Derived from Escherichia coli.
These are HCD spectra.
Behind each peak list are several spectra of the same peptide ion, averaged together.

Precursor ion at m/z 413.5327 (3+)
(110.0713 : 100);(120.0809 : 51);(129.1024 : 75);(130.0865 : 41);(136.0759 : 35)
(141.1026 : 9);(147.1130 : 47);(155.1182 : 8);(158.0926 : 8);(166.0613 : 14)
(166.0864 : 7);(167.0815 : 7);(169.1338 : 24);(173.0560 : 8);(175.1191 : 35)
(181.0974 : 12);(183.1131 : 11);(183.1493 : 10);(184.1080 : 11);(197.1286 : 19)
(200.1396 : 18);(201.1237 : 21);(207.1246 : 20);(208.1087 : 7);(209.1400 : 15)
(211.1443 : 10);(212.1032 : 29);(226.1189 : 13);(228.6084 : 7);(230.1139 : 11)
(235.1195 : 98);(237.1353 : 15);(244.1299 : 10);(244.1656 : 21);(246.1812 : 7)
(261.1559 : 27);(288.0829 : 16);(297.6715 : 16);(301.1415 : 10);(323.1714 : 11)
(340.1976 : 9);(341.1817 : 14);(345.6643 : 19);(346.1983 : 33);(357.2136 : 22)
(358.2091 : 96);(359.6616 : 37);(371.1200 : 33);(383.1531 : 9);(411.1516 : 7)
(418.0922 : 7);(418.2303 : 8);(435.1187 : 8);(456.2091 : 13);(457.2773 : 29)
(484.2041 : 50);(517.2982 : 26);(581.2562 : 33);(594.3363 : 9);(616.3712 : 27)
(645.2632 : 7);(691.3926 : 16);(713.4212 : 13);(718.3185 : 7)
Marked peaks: y1 +K at 147.1130, y2 +N at 261.1559, y3 +P at 358.2091, y4 +V at 457.2773, y5 +H at 594.3363, y5^2+ at 297.6715, y6 +P at 691.3926, y6^2+ at 346.1983, b4 at 435.1187, y1-18 at 129.1024, y1-17 at 130.0865, y2-17 at 244.1299, y3-18 at 340.1976, y3-17 at 341.1817, b4-64 at 371.1200, b5-64 at 484.2041, b6-64 at 581.2562, b7-64 at 718.3185, internal GDD at 288.0829, immonium H at 110.0713
Interpretation: M(ox)GDDIPHVPNK (confidence 0.99)
PTMs: oxidation on M1
Chemical formula: C52H83N15O18S
Calculated monoisotopic mass: 1237.5761 Da
Share of listed intensity explained: 46%
Organism: Escherichia coli